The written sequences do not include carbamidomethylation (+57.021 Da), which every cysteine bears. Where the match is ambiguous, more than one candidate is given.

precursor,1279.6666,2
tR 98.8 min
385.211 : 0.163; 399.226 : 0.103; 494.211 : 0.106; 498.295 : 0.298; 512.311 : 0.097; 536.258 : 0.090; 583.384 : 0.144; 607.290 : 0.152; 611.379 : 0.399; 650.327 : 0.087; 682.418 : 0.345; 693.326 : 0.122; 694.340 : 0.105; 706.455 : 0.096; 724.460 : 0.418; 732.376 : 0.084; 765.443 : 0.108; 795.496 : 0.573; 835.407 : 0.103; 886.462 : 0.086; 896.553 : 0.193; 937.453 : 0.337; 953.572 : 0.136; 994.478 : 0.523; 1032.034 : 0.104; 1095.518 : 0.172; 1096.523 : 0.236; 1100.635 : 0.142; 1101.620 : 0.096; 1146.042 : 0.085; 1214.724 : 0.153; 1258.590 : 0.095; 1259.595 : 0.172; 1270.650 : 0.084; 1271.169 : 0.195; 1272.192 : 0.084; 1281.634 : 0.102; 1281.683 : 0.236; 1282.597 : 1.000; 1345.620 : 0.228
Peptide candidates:
#1 LIGDVLLATGFLSYTGPFNQEFR (firm)
Modifications: none; Matched intensity: 55%; Bonds covered: 14 of 22; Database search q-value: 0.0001; Precursor neutral mass: 2557.319 Da
Peak labels: 795.496 b8, 994.478 y8, 724.460 b7, 611.379 b6, 937.453 y7, 498.295 b5, 1345.620 y11, 1271.169 prec-NH3^2, 896.553 b9, 1095.518 y9, 385.211 IGDV internal, 583.384 a6, 1100.635 b11, 953.572 b10, 693.326 y5, 399.226 b4, 706.455 b7-H2O, 1258.590 y10, 1270.650 prec-H2O^2

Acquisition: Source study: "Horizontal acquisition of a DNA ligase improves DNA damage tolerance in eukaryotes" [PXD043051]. The origin of the sample is Adineta vaga. Bdelloid rotifer Adineta vaga was exposed to X-ray radiation and its soluble proteome was compared with non-irradiated animals at several times after irradiation. The aim was to find proteins induced by ionizing radiation, such as a horizontally acquired DNA ligase. The sample: material: whole animal soluble protein extract. Proteolysis: trypsin. The experiment used timsTOF Pro as its mass spectrometer.